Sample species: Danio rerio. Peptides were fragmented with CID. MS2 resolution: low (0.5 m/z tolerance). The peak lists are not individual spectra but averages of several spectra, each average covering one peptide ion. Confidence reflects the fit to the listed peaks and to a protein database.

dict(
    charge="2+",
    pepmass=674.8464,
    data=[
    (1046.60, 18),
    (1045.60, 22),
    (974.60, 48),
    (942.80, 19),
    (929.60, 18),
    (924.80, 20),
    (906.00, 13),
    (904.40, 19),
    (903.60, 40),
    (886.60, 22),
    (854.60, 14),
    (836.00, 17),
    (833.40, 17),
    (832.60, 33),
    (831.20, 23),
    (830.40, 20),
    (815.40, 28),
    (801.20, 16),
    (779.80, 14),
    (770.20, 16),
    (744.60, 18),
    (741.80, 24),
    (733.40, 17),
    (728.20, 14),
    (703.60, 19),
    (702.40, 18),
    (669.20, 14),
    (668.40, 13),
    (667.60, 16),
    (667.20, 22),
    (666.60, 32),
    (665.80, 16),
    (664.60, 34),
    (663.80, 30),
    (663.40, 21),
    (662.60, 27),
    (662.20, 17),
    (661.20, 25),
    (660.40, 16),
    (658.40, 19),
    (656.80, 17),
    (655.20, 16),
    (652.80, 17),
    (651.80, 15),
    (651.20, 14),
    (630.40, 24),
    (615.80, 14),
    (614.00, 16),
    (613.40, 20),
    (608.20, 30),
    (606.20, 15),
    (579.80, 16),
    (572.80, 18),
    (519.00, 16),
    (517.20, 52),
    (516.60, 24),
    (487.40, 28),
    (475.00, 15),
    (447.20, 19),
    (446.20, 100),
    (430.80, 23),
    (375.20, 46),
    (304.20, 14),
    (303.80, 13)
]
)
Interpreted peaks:
y2	304.20
y3	375.20
y4	446.20
y4 iso1	447.20
y5	517.20
y6	630.40
b7-NH3	702.40
b8-NH3	815.40
y8	830.40
b8	832.60
b8 iso1	833.40
b9	903.60
b9 iso1	904.40
y9	929.60
b10	974.60
b11	1045.60
b11 iso1	1046.60
Suggested sequence: NYAAVEALAAAER
Conf.: 0.99
Close rivals: none
Modifications: none | Formula: C58H93N17O20 | Explained intensity: 37%